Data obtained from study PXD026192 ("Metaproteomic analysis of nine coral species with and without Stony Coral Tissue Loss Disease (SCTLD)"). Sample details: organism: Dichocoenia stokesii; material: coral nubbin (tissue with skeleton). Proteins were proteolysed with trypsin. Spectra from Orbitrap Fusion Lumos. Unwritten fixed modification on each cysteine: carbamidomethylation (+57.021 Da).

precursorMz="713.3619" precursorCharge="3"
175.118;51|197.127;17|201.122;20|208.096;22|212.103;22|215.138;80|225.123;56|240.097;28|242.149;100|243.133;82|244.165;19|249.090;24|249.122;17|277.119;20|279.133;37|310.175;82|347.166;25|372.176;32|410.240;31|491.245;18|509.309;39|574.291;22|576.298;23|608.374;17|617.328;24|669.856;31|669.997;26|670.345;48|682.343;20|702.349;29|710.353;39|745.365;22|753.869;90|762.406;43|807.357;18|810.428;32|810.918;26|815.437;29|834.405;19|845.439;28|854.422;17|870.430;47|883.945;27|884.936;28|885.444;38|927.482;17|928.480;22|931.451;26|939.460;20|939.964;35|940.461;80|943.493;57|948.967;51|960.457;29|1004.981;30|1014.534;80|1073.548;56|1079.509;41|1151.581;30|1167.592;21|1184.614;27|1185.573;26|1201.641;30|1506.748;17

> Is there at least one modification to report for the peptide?
No reportable modification.

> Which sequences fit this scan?
LEEFISGPNHAQIQQVGDR
Conf.: 99%

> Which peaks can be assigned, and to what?
175.118 = y1, 347.166 = y3, 574.291 = y5, 702.349 = y6, 815.437 = y7, 943.493 = y8, 1014.534 = y9, 1151.581 = y10, 576.298 = y10(2+), 710.353 = y13(2+), 1506.748 = y14, 753.869 = y14(2+), 883.945 = y16(2+), 243.133 = b2, 372.176 = b3, 279.133 = y5-NH3(2+), 745.365 = y14-NH3(2+), 939.460 = y17-H2O(2+), 939.964 = y17-NH3(2+), 225.123 = b2-H2O, 215.138 = a2, 201.122 = internal IS, 212.103 = internal PN, 242.149 = internal QI, 249.122 = internal EF-CO, 277.119 = internal EF